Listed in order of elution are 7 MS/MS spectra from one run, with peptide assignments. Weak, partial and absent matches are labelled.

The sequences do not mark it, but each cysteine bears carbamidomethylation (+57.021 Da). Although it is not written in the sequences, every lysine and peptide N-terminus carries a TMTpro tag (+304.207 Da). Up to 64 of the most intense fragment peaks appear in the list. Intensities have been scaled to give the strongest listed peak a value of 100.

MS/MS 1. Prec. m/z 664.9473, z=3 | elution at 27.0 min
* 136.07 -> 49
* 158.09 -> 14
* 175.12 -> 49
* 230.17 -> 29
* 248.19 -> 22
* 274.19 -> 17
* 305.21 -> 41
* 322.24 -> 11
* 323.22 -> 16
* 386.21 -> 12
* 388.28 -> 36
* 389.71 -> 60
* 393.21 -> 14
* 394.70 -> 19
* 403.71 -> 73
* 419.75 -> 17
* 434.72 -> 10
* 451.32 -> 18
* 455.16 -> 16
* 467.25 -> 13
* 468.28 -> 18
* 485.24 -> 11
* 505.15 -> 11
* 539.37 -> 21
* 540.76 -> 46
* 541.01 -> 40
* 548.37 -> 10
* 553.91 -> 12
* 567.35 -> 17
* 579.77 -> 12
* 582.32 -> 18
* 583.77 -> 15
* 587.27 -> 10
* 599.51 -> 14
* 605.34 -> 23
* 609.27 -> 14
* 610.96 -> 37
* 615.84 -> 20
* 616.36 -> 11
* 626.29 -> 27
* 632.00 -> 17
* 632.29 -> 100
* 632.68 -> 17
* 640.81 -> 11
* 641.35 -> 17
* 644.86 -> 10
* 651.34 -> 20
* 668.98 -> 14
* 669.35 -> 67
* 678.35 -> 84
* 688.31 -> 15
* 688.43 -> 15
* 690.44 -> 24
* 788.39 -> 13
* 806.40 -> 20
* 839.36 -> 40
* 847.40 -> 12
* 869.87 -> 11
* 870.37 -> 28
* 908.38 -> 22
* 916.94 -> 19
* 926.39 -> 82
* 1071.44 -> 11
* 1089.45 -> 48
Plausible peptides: {"YGGSHYSSS(ph)GYSNSR": "low", "YGGSHYSS(ph)SGYSNSR": "very low", "YGGSHYSSSGYSNS(ph)R": "very low", "YGGSHYSSSGYS(ph)NSR": "very low"}
From protein: Serine/arginine-rich splicing factor 8 (SRSF8, Q9BRL6) | Residues: 185-199 | Precursor neutral mass: 1991.820 Da
Fragment ions (first sequence):
175.12: y1+
626.29: y5+
468.28: b1+
582.32: b3+
669.35: b4+
806.40: b5+
403.71: b5++
485.24: b6++
158.09: y1-NH3+
839.36: y8-H3PO4+
926.39: y9-H3PO4+
1089.45: y10-H3PO4+
651.34: b4-H2O+
788.39: b5-H2O+
394.70: b5-H2O++
641.35: a4+
632.29: parent-H3PO4+++
136.07: immonium Y
305.21: whole tag

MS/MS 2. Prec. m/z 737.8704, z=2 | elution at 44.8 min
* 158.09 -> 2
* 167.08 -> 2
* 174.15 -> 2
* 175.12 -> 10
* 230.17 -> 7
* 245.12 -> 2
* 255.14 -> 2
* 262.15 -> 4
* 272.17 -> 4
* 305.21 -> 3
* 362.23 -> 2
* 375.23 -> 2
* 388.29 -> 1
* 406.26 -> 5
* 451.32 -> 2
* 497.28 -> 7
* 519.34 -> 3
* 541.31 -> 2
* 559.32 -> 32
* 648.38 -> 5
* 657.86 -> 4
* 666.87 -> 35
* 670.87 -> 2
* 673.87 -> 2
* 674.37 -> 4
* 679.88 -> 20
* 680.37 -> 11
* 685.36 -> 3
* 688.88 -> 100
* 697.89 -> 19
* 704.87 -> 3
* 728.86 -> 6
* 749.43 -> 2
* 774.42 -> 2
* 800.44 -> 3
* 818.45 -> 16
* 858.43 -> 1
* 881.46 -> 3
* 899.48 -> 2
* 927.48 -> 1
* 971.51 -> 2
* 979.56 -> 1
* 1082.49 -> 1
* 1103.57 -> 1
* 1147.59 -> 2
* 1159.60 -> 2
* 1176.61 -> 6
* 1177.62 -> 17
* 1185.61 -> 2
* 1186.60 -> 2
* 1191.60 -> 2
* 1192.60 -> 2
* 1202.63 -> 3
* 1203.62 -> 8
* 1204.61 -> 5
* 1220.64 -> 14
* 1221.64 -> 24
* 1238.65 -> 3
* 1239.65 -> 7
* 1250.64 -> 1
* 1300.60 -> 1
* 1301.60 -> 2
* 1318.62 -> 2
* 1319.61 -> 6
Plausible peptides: {"TIETS(ph)PSLSR": "high"}
Modifications: phosphorylation on S5 | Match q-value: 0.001 | From protein: Fanconi anemia group I protein (FANCI, Q9NVI1) | Residues: 403-412 | Precursor neutral mass: 1473.726 Da
Fragment ions:
175.12: y1+
262.15: y2+
375.23: y3+
559.32: y5+
406.26: b1+
519.34: b2+
648.38: b3+
749.43: b4+
158.09: y1-NH3+
245.12: y2-NH3+
541.31: y5-H2O+
858.43: y8-H3PO4+
971.51: y9-H3PO4+
818.45: b5-H3PO4+
1082.49: b7-H2O+
688.88: parent-H3PO4++
728.86: parent-H2O++
305.21: whole tag

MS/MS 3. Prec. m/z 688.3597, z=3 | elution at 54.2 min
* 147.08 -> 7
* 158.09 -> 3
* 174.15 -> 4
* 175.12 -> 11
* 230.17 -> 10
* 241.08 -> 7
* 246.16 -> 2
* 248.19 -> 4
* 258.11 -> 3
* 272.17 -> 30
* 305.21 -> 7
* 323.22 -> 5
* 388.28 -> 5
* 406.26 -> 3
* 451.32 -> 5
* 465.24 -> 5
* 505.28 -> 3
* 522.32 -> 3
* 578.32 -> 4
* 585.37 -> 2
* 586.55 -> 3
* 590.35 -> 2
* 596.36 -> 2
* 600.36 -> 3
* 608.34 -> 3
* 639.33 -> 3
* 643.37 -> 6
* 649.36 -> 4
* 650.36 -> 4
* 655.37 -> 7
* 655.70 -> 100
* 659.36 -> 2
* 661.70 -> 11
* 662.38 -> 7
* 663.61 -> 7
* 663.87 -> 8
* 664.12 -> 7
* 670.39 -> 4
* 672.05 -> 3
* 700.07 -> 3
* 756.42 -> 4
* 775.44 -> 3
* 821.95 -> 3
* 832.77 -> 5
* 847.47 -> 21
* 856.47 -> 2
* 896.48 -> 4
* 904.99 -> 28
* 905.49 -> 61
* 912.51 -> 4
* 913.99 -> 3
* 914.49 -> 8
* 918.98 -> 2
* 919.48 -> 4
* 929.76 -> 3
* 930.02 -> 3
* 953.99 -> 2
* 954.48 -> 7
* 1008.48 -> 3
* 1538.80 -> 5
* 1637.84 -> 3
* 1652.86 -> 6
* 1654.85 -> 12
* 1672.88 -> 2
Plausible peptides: {"CIACQAAKLS(ph)PR": "high"}
Modifications: phosphorylation on S10 | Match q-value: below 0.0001 | From protein: Nuclear pore complex protein Nup153 (NUP153, P49790) | Residues: 678-689 | Precursor neutral mass: 2062.057 Da
Fragment ions:
175.12: y1+
272.17: y2+
465.24: b1+
578.32: b2+
649.36: b3+
1008.48: b6+
756.42: b8++
158.09: y1-NH3+
847.47: b10-H3PO4++
655.70: parent-H3PO4+++
305.21: whole tag

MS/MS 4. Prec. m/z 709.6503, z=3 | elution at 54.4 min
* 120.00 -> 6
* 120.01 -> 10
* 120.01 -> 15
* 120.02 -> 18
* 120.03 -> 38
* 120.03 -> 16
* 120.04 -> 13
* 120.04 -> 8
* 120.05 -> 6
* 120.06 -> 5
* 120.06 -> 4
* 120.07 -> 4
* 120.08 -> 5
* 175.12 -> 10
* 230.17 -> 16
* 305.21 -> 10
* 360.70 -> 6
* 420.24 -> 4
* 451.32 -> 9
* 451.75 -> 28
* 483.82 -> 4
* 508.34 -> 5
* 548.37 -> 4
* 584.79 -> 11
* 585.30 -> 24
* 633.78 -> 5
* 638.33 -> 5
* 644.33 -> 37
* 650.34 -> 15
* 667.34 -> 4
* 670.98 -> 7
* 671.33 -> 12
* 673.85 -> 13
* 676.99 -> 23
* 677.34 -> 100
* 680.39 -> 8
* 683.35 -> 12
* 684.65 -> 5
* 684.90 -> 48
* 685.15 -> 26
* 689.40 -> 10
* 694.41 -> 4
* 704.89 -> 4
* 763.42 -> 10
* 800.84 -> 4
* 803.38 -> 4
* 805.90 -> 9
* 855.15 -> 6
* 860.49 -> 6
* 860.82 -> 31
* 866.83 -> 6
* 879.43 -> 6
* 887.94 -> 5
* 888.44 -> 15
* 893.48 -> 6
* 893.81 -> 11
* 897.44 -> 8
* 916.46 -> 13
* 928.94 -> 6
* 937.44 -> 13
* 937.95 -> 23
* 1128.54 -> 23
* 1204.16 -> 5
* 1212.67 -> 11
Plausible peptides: {"FLES(ph)PSRSSS(ph)PANQR": "low", "FLES(ph)PSRS(ph)SSPANQR": "very low", "FLES(ph)PS(ph)RSSSPANQR": "very low", "FLES(ph)PSRSS(ph)SPANQR": "very low"}
Precursor neutral mass: 2125.929 Da
Fragment ions (first sequence):
175.12: y1+
585.30: y5+
633.78: y11++
694.41: b3+
584.79: y11-H3PO4++
763.42: b4-H3PO4+
860.49: b5-H3PO4+
676.99: parent-H3PO4+++
120.08: immonium F

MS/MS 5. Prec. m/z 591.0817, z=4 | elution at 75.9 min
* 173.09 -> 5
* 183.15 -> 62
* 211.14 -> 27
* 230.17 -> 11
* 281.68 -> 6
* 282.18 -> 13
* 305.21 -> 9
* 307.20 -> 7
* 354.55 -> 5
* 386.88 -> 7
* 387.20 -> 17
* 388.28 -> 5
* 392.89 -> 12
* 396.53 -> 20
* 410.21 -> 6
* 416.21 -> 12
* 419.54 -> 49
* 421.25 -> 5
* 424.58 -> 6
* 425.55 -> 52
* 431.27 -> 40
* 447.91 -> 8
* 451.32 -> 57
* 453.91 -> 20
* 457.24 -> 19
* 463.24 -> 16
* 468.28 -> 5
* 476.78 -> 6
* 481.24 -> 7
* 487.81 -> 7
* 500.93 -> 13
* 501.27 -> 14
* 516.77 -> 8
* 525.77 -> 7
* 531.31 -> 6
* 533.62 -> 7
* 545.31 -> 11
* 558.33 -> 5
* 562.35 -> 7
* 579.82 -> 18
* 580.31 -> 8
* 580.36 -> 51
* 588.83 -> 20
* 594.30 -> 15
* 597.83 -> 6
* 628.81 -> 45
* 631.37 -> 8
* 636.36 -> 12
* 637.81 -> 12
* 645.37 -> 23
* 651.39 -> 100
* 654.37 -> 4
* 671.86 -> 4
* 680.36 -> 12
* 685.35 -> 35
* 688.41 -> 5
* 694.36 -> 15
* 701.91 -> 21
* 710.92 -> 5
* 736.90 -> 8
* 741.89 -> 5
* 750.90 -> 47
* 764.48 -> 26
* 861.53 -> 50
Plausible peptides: {"HRSLT(ph)AHSLLPLAEK": "medium", "HRS(ph)LTAHSLLPLAEK": "very low"}
Precursor neutral mass: 2360.298 Da
Fragment ions (first sequence):
451.32: y1+
580.36: y2+
651.39: y3+
764.48: y4+
861.53: y5+
431.27: y5++
487.81: y6++
525.77: b6++
594.30: b7++
396.53: b7+++
637.81: b8++
425.55: b8+++
694.36: b9++
463.24: b9+++
750.90: b10++
500.93: b10+++
562.35: y2-H2O+
281.68: y2-H2O++
481.24: b5-H2O++
476.78: b6-H3PO4++
516.77: b6-H2O++
545.31: b7-H3PO4++
588.83: b8-H3PO4++
628.81: b8-H2O++
645.37: b9-H3PO4++
685.35: b9-H2O++
701.91: b10-H3PO4++
741.89: b10-H2O++
183.15: int(LP-CO)
211.14: int(LP)
282.18: int(PLA)
305.21: whole tag
501.27: b10+++ M+1

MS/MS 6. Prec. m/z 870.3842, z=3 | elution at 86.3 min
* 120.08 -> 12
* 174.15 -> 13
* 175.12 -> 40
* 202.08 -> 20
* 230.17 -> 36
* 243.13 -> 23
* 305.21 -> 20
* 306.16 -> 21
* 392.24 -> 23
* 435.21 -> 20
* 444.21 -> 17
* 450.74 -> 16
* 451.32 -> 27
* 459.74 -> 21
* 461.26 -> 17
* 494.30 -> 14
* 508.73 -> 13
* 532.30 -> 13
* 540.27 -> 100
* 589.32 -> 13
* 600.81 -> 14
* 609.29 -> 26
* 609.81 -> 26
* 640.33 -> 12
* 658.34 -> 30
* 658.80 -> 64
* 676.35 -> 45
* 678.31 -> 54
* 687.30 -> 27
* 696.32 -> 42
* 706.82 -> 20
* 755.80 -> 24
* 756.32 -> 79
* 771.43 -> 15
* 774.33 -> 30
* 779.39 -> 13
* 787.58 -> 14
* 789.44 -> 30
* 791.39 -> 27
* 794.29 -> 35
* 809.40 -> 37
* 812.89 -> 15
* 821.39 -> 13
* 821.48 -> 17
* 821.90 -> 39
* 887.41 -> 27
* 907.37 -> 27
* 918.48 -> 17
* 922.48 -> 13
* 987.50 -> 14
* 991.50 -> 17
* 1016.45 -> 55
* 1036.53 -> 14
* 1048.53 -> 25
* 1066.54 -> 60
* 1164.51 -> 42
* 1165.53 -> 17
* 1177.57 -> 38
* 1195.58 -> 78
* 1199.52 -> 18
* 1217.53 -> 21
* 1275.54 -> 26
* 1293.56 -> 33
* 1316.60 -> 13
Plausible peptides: {"SS(ph)AGSLESNVEGSIISS(ph)PHMR": "fairly high", "S(ph)SAGSLESNVEGSIISS(ph)PHMR": "very low"}
Modifications: phosphorylation on S2 and phosphorylation on S17 | Precursor neutral mass: 2608.131 Da
Fragment ions (first sequence):
175.12: y1+
306.16: y2+
540.27: y4+
794.29: y6+
907.37: y7+
1164.51: y10+
1293.56: y11+
392.24: b1+
687.30: b4+
774.33: b5+
887.41: b6+
1016.45: b7+
1217.53: b9+
1316.60: b10+
609.29: y5-H3PO4+
696.32: y6-H3PO4+
809.40: y7-H3PO4+
922.48: y8-H3PO4+
1066.54: y10-H3PO4+
1195.58: y11-H3PO4+
1275.54: y11-H2O+
461.26: b2-H3PO4+
532.30: b3-H3PO4+
589.32: b4-H3PO4+
676.35: b5-H3PO4+
756.32: b5-H2O+
789.44: b6-H3PO4+
918.48: b7-H3PO4+
1199.52: b9-H2O+
202.08: int(SN)
243.13: int(LE)
305.21: whole tag

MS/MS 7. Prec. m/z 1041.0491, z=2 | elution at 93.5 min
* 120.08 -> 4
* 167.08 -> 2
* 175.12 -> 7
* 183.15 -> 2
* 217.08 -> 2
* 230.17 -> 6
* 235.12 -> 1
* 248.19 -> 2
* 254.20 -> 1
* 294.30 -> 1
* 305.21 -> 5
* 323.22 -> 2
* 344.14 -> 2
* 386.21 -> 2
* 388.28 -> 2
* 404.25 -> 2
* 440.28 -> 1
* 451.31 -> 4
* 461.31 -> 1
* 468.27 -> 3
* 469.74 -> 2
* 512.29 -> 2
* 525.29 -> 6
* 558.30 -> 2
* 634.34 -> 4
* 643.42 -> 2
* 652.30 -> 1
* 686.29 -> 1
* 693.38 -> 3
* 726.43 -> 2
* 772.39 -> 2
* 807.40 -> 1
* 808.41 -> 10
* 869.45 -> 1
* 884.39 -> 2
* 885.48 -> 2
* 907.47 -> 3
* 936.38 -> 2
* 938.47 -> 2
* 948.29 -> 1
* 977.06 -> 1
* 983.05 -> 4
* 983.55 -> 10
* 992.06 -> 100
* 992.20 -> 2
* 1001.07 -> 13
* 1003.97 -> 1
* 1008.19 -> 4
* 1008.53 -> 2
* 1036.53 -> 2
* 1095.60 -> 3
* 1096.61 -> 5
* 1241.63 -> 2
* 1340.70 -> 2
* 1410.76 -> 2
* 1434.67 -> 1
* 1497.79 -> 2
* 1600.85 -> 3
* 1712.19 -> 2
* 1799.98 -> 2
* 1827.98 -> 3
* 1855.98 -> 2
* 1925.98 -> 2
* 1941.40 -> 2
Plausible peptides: {"RLS(ph)VEESGLGLGLGPGR": "fairly high"}
Modifications: phosphorylation on S3 | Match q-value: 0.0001 | From protein: Ankyrin repeat domain-containing protein SOWAHA (SOWAHA, Q2M3V2) | Residues: 258-274 | Precursor neutral mass: 2080.084 Da
Fragment ions:
175.12: y1+
386.21: y4+
726.43: y8+
983.55: y11+
1241.63: y13+
1340.70: y14+
461.31: b1+
643.42: b3-H3PO4+
992.06: parent-H3PO4++
217.08: int(ES)
305.21: whole tag

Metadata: Species in the dataset: Homo sapiens and Bos taurus. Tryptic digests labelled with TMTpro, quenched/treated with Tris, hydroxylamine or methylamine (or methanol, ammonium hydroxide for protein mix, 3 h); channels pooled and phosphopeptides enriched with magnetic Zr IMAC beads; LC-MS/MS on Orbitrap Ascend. Sample details: strain: Expi293; material: cell line tryptic peptides; treatment: pooled quench conditions; extract: phosphopeptide enriched (Zr IMAC); pooled channels: Tris, hydroxylamine, methylamine quench. The enzyme used for digestion was trypsin. Measured on Orbitrap Ascend (HCD).